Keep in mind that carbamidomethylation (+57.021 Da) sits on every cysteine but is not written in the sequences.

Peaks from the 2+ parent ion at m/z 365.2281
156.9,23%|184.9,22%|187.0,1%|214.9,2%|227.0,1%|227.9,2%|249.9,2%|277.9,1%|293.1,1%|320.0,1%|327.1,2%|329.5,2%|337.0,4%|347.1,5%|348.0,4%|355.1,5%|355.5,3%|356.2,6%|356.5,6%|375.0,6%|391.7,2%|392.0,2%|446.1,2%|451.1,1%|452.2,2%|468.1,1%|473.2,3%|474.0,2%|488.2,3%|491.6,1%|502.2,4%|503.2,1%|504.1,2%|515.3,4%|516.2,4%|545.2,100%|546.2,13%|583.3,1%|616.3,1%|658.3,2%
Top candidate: ALGLLDK
Confidence: 0.90
Could also be: ALGILDK (prob. 0.05)
Modifications: none | Elemental formula: C33H60N8O10 | Theoretical neutral mass: 728.4432 Da | Backbone bonds with an ion: 3 of 6 | Precursor neutral mass: 728.442 Da
Fragment matches (best match): a2 at 156.9 | b2 at 184.9 | a4 at 327.1 | b4-H2O at 337.0 | b4 at 355.1 | precursor-H2O²⁺ at 356.2 | y3 at 375.0 | y4 at 488.2 | y5 at 545.2 | y5 iso1 at 546.2

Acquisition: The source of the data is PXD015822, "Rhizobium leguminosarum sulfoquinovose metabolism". Sample species: Rhizobium cf. leguminosarum. Sample details: material: whole cell lysate; treatment: sulfoquinovose. The peptides come from proteins digested with trypsin. Precursors were fragmented using CID; instrument: LTQ Orbitrap Elite. Expect fragment mass errors of up to 0.5 m/z.